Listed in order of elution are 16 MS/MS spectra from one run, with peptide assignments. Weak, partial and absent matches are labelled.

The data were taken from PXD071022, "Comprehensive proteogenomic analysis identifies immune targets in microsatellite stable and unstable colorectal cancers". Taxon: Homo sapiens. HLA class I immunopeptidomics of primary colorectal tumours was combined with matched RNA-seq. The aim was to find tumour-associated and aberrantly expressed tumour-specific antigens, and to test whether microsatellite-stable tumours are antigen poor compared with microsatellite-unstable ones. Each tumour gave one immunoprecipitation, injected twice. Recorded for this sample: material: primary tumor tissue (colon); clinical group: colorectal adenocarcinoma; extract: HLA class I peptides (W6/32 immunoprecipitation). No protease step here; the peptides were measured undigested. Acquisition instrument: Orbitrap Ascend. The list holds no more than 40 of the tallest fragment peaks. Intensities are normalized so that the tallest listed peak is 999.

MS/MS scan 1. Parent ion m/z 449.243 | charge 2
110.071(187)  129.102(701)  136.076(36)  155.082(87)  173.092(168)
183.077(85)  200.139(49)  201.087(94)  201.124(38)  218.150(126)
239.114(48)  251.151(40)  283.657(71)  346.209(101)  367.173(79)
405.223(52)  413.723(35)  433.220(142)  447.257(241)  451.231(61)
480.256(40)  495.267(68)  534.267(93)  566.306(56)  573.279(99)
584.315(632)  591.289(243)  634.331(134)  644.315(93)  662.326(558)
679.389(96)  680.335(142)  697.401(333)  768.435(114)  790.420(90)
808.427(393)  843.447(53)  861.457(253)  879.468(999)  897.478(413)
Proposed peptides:
* EAIHTGAKA: almost certain, 99%
Chemical formula: C38H64N12O13 | Backbone bonds with an ion: 7 of 8 | Organism: Homo sapiens
Fragment annotation: 218.15 -> y2; 346.21 -> y4; 447.26 -> y5; 584.32 -> y6; 697.40 -> y7; 768.44 -> y8; 201.09 -> b2; 451.23 -> b4; 680.34 -> b7; 808.43 -> b8; 200.14 -> y2-H2O; 201.12 -> y2-NH3; 566.31 -> y6-H2O; 283.66 -> y6-H2O++; 679.39 -> y7-H2O; 183.08 -> b2-H2O; 433.22 -> b4-H2O; 534.27 -> b5-H2O; 591.29 -> b6-H2O; 662.33 -> b7-H2O; 790.42 -> b8-H2O; 173.09 -> a2; 897.48 -> precursor; 239.11 -> int(HT); 251.15 -> int(IH); 367.17 -> int(HTGA); 110.07 -> immonium H

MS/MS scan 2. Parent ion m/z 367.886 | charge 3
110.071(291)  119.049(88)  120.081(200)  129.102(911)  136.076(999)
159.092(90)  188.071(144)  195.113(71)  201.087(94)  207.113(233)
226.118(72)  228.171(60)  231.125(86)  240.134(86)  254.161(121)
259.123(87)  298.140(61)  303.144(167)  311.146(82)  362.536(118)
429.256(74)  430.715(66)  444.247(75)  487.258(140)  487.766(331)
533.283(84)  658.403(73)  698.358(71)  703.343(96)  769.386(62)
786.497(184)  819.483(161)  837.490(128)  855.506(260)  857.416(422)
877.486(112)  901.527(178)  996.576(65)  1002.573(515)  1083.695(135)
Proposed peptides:
* VTDKVKKHF: almost certain, 99%
Chemical formula: C51H84N14O13 | Backbone bonds with an ion: 5 of 8 | Organism: Homo sapiens
Fragment annotation: 303.14 -> y2; 658.40 -> y5; 786.50 -> y6; 901.53 -> y7; 1002.57 -> y8; 444.25 -> b4; 298.14 -> b3-H2O; 110.07 -> immonium H; 120.08 -> immonium F

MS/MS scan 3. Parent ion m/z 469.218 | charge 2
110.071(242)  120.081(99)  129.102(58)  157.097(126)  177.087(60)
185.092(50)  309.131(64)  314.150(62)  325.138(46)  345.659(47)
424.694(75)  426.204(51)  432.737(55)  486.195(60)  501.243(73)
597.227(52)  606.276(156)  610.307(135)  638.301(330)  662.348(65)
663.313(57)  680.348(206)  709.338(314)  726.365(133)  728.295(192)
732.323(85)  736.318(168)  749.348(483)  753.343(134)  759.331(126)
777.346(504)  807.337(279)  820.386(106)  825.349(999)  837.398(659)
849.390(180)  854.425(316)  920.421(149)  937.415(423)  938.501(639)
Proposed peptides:
* SPFHGNHAA: almost certain, 99%
Chemical formula: C41H56N14O12 | Backbone bonds with an ion: 4 of 8 | Organism: Homo sapiens
Fragment annotation: 606.28 -> y6; 753.34 -> y7; 185.09 -> b2; 777.35 -> b7; 424.69 -> b8++; 736.32 -> y7-NH3; 314.15 -> b3-H2O; 759.33 -> b7-H2O; 157.10 -> a2; 749.35 -> a7; 309.13 -> int(HGN); 110.07 -> immonium H; 120.08 -> immonium F
Probable second peptide in the scan: LPNQDGHSA (2+, m/z 469.72): 177.09 -> y2; 486.20 -> y5; 728.30 -> y7; 825.35 -> y8; 849.39 -> b8

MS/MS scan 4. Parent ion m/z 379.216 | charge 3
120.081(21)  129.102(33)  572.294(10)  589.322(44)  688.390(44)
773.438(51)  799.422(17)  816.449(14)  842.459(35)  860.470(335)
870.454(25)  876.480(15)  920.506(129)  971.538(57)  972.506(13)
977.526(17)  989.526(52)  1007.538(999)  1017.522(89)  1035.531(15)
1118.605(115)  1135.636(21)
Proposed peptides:
* KSSQVQRRF: highly likely, 90%
Chemical formula: C48H82N18O14 | Backbone bonds with an ion: 2 of 8 | Organism: Homo sapiens
Fragment annotation: 920.51 -> y7; 1007.54 -> y8; 589.32 -> y4-NH3; 688.39 -> y5-NH3; 816.45 -> y6-NH3; 989.53 -> y8-H2O; 1135.64 -> precursor; 120.08 -> immonium F

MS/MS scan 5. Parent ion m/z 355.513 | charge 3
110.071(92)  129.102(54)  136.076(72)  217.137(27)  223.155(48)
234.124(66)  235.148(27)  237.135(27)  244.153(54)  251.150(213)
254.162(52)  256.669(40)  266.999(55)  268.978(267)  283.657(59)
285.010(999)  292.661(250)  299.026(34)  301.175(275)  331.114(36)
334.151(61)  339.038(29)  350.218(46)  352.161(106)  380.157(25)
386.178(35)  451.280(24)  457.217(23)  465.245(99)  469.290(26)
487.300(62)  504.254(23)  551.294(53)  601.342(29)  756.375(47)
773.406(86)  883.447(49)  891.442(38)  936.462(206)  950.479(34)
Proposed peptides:
* GANRDVRNY: highly likely, 90%
Chemical formula: C43H69N17O15 | Backbone bonds with an ion: 4 of 8 | Organism: Homo sapiens
Fragment annotation: 551.29 -> y4; 936.46 -> y7; 504.25 -> y8++; 883.45 -> b8; 136.08 -> immonium Y

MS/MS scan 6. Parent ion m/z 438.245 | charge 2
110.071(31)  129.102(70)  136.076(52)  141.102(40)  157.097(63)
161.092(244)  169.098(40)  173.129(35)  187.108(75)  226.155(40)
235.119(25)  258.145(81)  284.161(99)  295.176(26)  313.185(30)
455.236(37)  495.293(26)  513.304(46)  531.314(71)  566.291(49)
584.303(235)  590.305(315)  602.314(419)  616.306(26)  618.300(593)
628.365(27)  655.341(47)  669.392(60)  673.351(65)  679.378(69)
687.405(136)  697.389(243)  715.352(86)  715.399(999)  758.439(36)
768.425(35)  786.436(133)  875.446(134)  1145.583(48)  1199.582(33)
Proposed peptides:
* SPKTTSLAA: almost certain, 99%
Chemical formula: C37H66N10O14 | Backbone bonds with an ion: 5 of 8 | Organism: Homo sapiens
Fragment annotation: 161.09 -> y2; 313.19 -> b3; 258.15 -> b5++; 602.31 -> b6; 715.40 -> b7; 786.44 -> b8; 295.18 -> b3-H2O; 584.30 -> b6-H2O; 697.39 -> b7-H2O; 768.43 -> b8-H2O; 157.10 -> a2; 687.41 -> a7; 758.44 -> a8; 226.16 -> int(PK); 628.37 -> int(PKTTSL)

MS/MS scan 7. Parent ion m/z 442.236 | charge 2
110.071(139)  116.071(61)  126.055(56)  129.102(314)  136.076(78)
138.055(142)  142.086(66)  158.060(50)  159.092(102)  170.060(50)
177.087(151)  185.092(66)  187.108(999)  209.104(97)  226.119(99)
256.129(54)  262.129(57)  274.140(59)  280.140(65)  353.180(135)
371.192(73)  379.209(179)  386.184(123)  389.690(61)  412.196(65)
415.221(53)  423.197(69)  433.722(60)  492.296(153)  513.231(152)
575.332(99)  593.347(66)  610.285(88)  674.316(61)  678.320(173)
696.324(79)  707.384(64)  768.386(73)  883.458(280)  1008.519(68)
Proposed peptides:
* HAAVLTNSA: almost certain, 99%
Chemical formula: C37H62N12O13 | Backbone bonds with an ion: 6 of 8 | Organism: Homo sapiens
Fragment annotation: 177.09 -> y2; 209.10 -> b2; 280.14 -> b3; 379.21 -> b4; 492.30 -> b5; 593.35 -> b6; 707.38 -> b7; 262.13 -> b3-H2O; 575.33 -> b6-H2O; 433.72 -> precursor-NH3++; 110.07 -> immonium H

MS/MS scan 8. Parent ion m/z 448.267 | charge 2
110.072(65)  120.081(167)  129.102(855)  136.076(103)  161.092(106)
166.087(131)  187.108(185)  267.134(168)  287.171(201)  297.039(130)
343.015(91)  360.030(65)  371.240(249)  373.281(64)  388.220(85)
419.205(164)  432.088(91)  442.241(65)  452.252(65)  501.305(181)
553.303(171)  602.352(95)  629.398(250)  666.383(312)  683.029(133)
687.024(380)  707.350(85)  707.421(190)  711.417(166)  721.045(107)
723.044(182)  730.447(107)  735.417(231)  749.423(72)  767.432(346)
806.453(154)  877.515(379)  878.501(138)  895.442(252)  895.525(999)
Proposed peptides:
* KTITGKTF: almost certain, 99%
Chemical formula: C41H70N10O12 | Backbone bonds with an ion: 7 of 7 | Organism: Homo sapiens
Fragment annotation: 166.09 -> y1; 267.13 -> y2; 452.25 -> y4; 553.30 -> y5; 666.38 -> y6; 767.43 -> y7; 501.31 -> b5; 629.40 -> b6; 730.45 -> b7; 749.42 -> y7-H2O; 895.53 -> precursor; 287.17 -> int(TGK); 388.22 -> int(TGKT); 120.08 -> immonium F

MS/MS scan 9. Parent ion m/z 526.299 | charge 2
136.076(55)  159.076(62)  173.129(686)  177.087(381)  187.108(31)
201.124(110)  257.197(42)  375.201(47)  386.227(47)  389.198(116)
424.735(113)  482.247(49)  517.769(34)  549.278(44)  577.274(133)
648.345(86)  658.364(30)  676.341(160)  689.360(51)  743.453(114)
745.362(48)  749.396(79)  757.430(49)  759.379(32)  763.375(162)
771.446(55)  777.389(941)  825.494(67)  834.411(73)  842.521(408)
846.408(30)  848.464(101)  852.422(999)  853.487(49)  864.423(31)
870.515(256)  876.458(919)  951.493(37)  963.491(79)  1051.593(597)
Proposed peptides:
* SARKSQLVY: highly likely, 90%
Chemical formula: C46H78N14O14 | Backbone bonds with an ion: 4 of 8 | Organism: Homo sapiens
Fragment annotation: 159.08 -> b2; 658.36 -> b6; 771.45 -> b7; 386.23 -> b7++; 870.52 -> b8; 853.49 -> b8-NH3; 743.45 -> a7; 842.52 -> a8; 1051.59 -> precursor; 136.08 -> immonium Y

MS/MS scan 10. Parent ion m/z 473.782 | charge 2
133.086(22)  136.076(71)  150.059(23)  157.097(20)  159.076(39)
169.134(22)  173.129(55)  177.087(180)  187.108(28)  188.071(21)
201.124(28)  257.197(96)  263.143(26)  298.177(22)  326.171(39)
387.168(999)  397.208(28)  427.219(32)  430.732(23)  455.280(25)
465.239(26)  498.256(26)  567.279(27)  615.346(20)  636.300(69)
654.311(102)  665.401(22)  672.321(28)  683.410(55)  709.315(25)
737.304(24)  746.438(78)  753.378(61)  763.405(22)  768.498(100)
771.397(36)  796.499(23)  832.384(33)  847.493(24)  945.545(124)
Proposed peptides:
* VTSTVKQAL: highly likely, 90%
Chemical formula: C41H75N11O14 | Backbone bonds with an ion: 2 of 8 | Organism: Homo sapiens
Fragment annotation: 746.44 -> y7; 847.49 -> y8; 201.12 -> b2; 173.13 -> a2

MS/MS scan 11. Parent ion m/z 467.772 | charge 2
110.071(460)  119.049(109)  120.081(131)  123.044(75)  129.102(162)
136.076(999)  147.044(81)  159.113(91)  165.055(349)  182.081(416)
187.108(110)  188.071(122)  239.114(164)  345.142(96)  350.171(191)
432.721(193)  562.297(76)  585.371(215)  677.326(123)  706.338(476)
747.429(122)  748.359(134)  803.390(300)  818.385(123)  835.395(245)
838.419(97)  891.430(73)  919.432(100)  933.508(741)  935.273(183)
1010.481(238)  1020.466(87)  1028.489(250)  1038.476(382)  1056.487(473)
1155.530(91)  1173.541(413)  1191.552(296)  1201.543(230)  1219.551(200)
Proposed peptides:
* KAKSAVPSF: about even, 60%
Fragment annotation: 350.17 -> y3; 585.37 -> b6; 120.08 -> immonium F
Probable second peptide in the scan: HTDAGTGRPYYY (3+, m/z 467.55): 182.08 -> y1; 239.11 -> b2; 345.14 -> y2; 818.39 -> y6; 919.43 -> y7; 1056.49 -> b10; 1219.55 -> b11

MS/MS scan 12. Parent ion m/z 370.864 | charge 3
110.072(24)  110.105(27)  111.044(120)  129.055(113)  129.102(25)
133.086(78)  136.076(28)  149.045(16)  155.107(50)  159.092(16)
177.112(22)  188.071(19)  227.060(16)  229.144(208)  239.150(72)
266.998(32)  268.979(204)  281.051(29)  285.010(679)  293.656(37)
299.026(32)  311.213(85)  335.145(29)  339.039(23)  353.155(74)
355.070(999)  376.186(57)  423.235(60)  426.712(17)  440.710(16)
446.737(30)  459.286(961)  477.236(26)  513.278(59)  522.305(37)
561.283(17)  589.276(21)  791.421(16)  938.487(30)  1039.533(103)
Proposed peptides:
* ATREMVTRF: highly likely, 90%
Chemical formula: C47H79N15O14S | Backbone bonds with an ion: 4 of 8 | Organism: Homo sapiens
Fragment annotation: 423.24 -> y3; 522.31 -> y4; 938.49 -> y7; 1039.53 -> y8; 589.28 -> b5; 561.28 -> a5

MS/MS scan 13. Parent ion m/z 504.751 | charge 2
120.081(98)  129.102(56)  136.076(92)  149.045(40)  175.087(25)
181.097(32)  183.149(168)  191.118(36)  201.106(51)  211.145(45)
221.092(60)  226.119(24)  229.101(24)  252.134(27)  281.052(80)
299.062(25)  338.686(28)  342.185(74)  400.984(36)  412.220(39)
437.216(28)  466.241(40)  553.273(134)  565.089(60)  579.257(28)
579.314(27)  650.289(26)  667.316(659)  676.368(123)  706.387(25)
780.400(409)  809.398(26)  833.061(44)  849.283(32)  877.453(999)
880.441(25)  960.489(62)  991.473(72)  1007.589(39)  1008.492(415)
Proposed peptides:
* MPINSFRSG: almost certain, 99%
Chemical formula: C43H69N13O13S | Backbone bonds with an ion: 5 of 8 | Organism: Homo sapiens
Fragment annotation: 466.24 -> y4; 553.27 -> y5; 667.32 -> y6; 780.40 -> y7; 877.45 -> y8; 229.10 -> b2; 342.19 -> b3; 650.29 -> y6-NH3; 201.11 -> a2; 1008.49 -> precursor; 183.15 -> int(PI-CO); 211.15 -> int(PI); 412.22 -> int(PINS); 120.08 -> immonium F

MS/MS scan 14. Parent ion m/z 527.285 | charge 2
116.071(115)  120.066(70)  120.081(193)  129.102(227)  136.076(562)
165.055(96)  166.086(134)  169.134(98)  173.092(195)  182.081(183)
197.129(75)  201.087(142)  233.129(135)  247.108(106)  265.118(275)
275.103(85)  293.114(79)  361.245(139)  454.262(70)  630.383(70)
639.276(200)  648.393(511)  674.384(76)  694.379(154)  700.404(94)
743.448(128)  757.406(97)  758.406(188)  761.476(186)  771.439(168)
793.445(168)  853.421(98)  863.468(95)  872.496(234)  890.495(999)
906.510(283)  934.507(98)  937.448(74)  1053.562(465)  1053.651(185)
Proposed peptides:
* YPVEKFVAT: almost certain, 99%
Chemical formula: C51H76N10O14 | Backbone bonds with an ion: 5 of 8 | Organism: Homo sapiens
Fragment annotation: 120.07 -> y1; 694.38 -> y6; 793.45 -> y7; 890.50 -> y8; 863.47 -> b7; 934.51 -> b8; 173.09 -> y2-H2O; 872.50 -> y8-H2O; 233.13 -> a2; 906.51 -> a8; 1053.56 -> precursor; 700.40 -> int(PVEKFV); 120.08 -> immonium F; 136.08 -> immonium Y

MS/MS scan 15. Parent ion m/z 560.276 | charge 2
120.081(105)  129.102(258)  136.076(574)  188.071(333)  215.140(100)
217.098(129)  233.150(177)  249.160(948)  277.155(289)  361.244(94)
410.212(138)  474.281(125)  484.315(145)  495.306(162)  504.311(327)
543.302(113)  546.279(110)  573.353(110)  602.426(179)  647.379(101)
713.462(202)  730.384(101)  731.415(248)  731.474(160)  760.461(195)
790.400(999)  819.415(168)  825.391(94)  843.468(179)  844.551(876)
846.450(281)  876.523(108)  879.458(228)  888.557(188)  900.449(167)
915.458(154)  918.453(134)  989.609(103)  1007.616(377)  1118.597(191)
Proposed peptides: none found
Several fragments fit a peptide of similar m/z: IYLEKLKTI (2+, m/z 560.85): 233.15 -> y2; 277.16 -> b2; 361.24 -> y3; 602.43 -> y5; 647.38 -> b5; 760.46 -> b6; 844.55 -> y7; 888.56 -> b7; 989.61 -> b8; 1007.62 -> y8

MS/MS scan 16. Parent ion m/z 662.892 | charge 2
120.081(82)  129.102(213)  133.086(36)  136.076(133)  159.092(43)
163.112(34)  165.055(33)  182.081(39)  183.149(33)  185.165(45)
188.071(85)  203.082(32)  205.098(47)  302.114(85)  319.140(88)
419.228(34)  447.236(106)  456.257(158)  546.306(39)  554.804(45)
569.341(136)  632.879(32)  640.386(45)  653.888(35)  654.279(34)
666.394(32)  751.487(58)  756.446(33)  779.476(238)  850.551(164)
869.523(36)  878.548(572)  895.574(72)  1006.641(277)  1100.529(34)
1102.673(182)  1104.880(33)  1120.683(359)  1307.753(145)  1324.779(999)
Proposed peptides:
* RALDIPLVKNW: almost certain, 99%
Chemical formula: C62H101N17O15 | Backbone bonds with an ion: 7 of 10 | Organism: Homo sapiens
Fragment annotation: 205.10 -> y1; 319.14 -> y2; 447.24 -> y3; 546.31 -> y4; 756.45 -> y6; 869.52 -> y7; 456.26 -> b4; 569.34 -> b5; 666.39 -> b6; 779.48 -> b7; 878.55 -> b8; 1006.64 -> b9; 1120.68 -> b10; 302.11 -> y2-NH3; 1102.67 -> b10-H2O; 751.49 -> a7; 850.55 -> a8; 653.89 -> precursor-H2O++; 1324.78 -> precursor; 159.09 -> immonium W